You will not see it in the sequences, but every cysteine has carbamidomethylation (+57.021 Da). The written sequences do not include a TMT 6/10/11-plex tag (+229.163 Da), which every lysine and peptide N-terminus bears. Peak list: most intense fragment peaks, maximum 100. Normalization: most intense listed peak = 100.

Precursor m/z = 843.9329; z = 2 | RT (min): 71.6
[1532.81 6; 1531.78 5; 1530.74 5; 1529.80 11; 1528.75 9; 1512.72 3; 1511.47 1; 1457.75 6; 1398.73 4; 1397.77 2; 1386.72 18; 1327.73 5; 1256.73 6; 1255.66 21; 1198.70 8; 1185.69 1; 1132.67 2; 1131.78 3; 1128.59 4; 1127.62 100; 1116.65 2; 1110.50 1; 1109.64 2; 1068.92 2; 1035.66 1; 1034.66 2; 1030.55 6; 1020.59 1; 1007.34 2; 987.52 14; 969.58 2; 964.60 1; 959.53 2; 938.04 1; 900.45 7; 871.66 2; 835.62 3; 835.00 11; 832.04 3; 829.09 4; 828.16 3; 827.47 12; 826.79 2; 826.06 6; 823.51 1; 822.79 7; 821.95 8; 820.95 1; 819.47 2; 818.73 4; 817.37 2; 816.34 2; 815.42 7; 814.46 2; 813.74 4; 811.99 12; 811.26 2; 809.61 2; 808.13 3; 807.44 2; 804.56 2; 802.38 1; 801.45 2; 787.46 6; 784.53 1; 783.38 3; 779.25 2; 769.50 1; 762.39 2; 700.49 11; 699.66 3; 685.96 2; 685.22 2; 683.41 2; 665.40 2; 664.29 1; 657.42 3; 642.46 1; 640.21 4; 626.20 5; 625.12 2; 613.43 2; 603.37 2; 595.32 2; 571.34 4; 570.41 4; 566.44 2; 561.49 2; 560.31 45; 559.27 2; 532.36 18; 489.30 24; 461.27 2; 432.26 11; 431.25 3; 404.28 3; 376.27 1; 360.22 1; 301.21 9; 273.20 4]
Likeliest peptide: AMGAPWGSPTAAAGGR, probability 99%
Monoisotopic mass: 1685.8511 Da
Cleavages seen: 12 of 15
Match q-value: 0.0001
From protein: Alpha-(1,3)-fucosyltransferase 4 (FUT4, P22083)
Position in protein: 125-140
Neutral mass: 1685.851 Da
Peak identities:
m/z 273.20: a1
m/z 301.21: b1
m/z 404.28: a2
m/z 431.25: y5
m/z 432.26: b2
m/z 489.30: b3
m/z 532.36: a4
m/z 560.31: b4
m/z 561.49: b4 13C
m/z 603.37: y7
m/z 657.42: b5
m/z 700.49: y8
m/z 787.46: y9
m/z 815.42: a6
m/z 827.47: y10-NH3
m/z 835.00: prec-H2O++
m/z 900.45: b7
m/z 987.52: b8
m/z 1030.55: y11
m/z 1109.64: y12-H2O
m/z 1110.50: y12-H2O 13C
m/z 1127.62: y12
m/z 1128.59: y12 13C
m/z 1198.70: y13
m/z 1255.66: y14
m/z 1327.73: b12
m/z 1386.72: y15
m/z 1398.73: b13
m/z 1512.72: b15

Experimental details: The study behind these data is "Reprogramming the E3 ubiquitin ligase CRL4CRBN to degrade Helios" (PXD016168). organism=Homo sapiens. The protein sample was treated with trypsin for digestion. The spectra come from Orbitrap Fusion Lumos, and fragmentation was by CID. Fragment masses are of low resolution, good to about 0.5 m/z.